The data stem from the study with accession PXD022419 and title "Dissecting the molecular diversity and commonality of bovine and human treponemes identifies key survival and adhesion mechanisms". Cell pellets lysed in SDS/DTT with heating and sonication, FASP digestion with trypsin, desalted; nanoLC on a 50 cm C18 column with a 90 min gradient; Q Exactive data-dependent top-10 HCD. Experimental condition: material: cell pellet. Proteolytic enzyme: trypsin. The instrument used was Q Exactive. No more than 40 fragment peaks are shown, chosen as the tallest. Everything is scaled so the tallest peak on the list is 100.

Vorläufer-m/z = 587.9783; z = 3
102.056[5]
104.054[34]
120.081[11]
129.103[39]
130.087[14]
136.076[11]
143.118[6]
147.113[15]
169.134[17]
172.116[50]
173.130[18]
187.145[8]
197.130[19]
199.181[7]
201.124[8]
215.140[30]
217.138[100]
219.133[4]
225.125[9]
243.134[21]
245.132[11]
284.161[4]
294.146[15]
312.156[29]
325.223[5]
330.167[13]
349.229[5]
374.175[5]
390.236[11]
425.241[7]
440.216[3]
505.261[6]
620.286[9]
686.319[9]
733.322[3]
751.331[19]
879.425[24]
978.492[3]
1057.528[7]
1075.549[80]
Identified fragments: 147.11 is y1+ +K, 390.24 is y4+ +GSV, 505.26 is y5+ +D, 620.29 is y6+ +D, 751.33 is y7+ +M, 879.43 is y8+ +K, 440.22 is y8++, 978.49 is y9+ +V, 1075.55 is y10+ +P, 245.13 is b2+ +MI, 374.18 is b3+ +E, 129.10 is y1-H2O+, 130.09 is y1-NH3+, 733.32 is y7-H2O+, 1057.53 is y10-H2O+, 217.14 is a2+, 169.13 is internal PV-CO, 173.13 is internal IS-CO, 197.13 is internal PV, 201.12 is internal IS, 215.14 is internal IE-CO, 225.13 is internal IE-H2O, 243.13 is internal IE, 312.16 is internal EIS-H2O, 325.22 is internal PVK, 330.17 is internal EIS, 686.32 is internal PVKMDD, 102.06 is immonium E, 104.05 is immonium M
Interpretation: MIEISIPVKMDDGSVK
Probability correct: 99%
PTMs: none | Cleavages seen: 10 of 15 | Observed mass: 1760.913 Da | Order not shown by the fragments: M1-I2, I4-I6, G13-V15